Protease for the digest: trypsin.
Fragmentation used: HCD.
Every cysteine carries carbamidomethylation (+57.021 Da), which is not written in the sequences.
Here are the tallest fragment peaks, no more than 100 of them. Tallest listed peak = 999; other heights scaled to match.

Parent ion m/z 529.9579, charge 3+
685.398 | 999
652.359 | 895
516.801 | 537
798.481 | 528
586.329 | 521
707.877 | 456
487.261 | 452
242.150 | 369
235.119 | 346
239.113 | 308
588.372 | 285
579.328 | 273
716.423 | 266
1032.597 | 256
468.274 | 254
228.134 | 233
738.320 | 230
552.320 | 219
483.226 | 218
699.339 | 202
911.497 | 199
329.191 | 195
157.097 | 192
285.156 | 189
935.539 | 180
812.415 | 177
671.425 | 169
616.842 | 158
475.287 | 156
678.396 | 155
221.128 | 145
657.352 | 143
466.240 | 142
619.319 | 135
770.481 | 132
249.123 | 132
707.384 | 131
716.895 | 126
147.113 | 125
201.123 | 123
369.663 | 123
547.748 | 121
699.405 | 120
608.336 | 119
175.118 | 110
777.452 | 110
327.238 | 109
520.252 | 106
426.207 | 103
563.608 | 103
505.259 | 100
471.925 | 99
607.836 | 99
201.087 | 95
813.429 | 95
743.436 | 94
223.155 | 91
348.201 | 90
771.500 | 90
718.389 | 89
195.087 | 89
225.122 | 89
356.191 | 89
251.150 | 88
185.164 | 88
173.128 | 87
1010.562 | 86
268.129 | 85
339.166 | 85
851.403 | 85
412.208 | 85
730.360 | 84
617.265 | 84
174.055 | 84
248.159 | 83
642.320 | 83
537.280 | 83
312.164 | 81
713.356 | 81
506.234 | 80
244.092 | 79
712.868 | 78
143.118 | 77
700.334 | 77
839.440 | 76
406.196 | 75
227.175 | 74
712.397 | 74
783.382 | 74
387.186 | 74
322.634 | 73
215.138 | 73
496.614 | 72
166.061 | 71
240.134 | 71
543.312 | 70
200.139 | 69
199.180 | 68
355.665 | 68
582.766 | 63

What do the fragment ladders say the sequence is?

At charge 3+, a precursor m/z of 529.9579 gives a neutral mass of 1586.852 Da.

Take water plus a proton (19.018) as the start and read the y series from the C-terminus:
y1 175.118: +156.100 = R
y3 329.191: +154.073 = a mass that would fit G + P
y5 487.261: +158.070 = a mass that would fit A + S, or G + T
y6 586.329: +99.068 = V
y7 685.398: +99.069 = V
y8 798.481: +113.083 = L/I
y9 935.539: +137.058 = H
y10 1032.597: +97.058 = P
The last y ion falls 555.26 short of MH+, which corresponds to a gap of unknown composition

b series, read from the N-terminus, beginning at a proton (1.007):
b(n) 157.097: +156.090 = a mass that would fit R, or G + V
b(n) 285.156: +128.059 = Q
b(n) 356.191: +71.035 = A

Joining the ladders at b 356.191 and y 1032.597: 200.08 = a mass that would fit A + E

Combined: {156.090}QA{200.08}PHLVV{158.070}{154.073}R. These steps give only the mass of each gap. L is written for L/I.

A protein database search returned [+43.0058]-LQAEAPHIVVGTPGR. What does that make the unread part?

156.090 = [+43.0058]-L (calculated 156.090)
200.08 = EA (calculated 200.080)
158.070 = GT (calculated 158.069)
154.073 = PG (calculated 154.074)
The peptide's calculated mass is 1586.853 Da.

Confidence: high, 99%
Assigned peaks: 175.118: y1+, 329.191: y3+, 487.261: y5+, 586.329: y6+, 685.398: y7+, 798.481: y8+, 935.539: y9+, 468.274: y9++, 1032.597: y10+, 516.801: y10++, 552.320: y11++, 616.842: y12++, 652.359: y13++, 157.097: b1+, 285.156: b2+, 356.191: b3+, 707.384: b14++, 312.164: y3-NH3+, 543.312: y11-H2O++, 607.836: y12-H2O++, 707.877: y14-NH3++, 268.129: b2-NH3+, 339.166: b3-NH3+, 387.186: b7-NH3++, 201.087: internal AE, 223.155: internal HI-CO, 235.119: internal PH, 251.150: internal HI, 348.201: internal PHI, 608.336: y12-H2O++ M+1